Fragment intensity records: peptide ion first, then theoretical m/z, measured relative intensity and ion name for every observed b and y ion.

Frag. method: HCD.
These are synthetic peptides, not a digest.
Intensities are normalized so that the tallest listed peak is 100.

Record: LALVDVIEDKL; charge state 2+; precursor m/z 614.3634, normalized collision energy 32
132.102/2 y_1; 185.128/100 b_2; 260.197/19 y_2
298.213/57 b_3; 375.224/21 y_3; 397.281/7 b_4
504.266/27 y_4; 512.308/11 b_5; 611.376/7 b_6
617.350/31 y_5; 716.419/22 y_6; 831.446/97 y_7
930.514/66 y_8; 1043.598/57 y_9; 1096.625/2 b_10
1114.635/26 y_10

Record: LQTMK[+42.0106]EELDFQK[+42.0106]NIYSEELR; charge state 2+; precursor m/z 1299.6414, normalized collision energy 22
175.119/21 y_1; 242.150/8 b_2; 288.203/18 y_2
343.198/7 b_3; 417.246/30 y_3; 474.238/4 b_4
546.288/13 y_4; 633.320/67 y_5; 644.344/19 b_5
773.386/18 b_6; 796.384/100 y_6; 902.429/27 b_7
909.468/23 y_7; 1015.513/35 b_8; 1023.511/62 y_8
1063.026/13 y_16(2+); 1128.546/10 y_17(2+); 1130.540/37 b_9
1179.070/41 y_18(2+); 1193.616/61 y_9; 1243.099/3 y_19(2+)
1277.608/31 b_10; 1321.675/45 y_10; 1405.667/29 b_11
1468.743/35 y_11; 1575.772/24 b_12; 1583.770/48 y_12
1689.815/5 b_13; 1696.854/20 y_13; 1802.899/22 b_14
1825.897/13 y_14; 1954.939/10 y_15; 1965.963/13 b_15

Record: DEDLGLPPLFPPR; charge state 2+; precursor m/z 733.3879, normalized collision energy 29
245.077/8 b_2; 360.104/21 b_3; 369.224/13 y_3
412.245/24 y_7(2+); 530.209/13 b_5; 643.293/9 b_6
726.430/3 y_6; 823.482/100 y_7; 936.567/3 y_8
993.588/24 y_9; 1097.551/2 b_10; 1106.672/3 y_10

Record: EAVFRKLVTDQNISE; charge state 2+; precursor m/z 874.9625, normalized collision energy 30
148.060/6 y_1; 201.087/26 b_2; 235.092/24 y_2
300.155/15 b_3; 348.177/5 y_3; 422.756/2 b_7(2+)
447.224/2 b_4; 462.219/4 y_4; 522.814/2 b_9(2+)
580.327/15 b_10(2+); 590.278/10 y_5; 603.325/15 b_5
644.356/18 b_11(2+); 651.854/4 y_11(2+); 701.378/100 b_12(2+)
725.388/3 y_12(2+); 731.420/18 b_6; 757.920/58 b_13(2+)
774.923/4 y_13(2+); 801.436/19 b_14(2+); 806.353/6 y_7
810.441/8 y_14(2+); 844.504/30 b_7; 905.421/3 y_8
943.572/50 b_8; 1044.620/12 b_9; 1146.600/3 y_10
1159.647/43 b_10; 1287.706/12 b_11; 1302.701/4 y_11
1401.749/12 b_12; 1449.770/4 y_12; 1514.833/2 b_13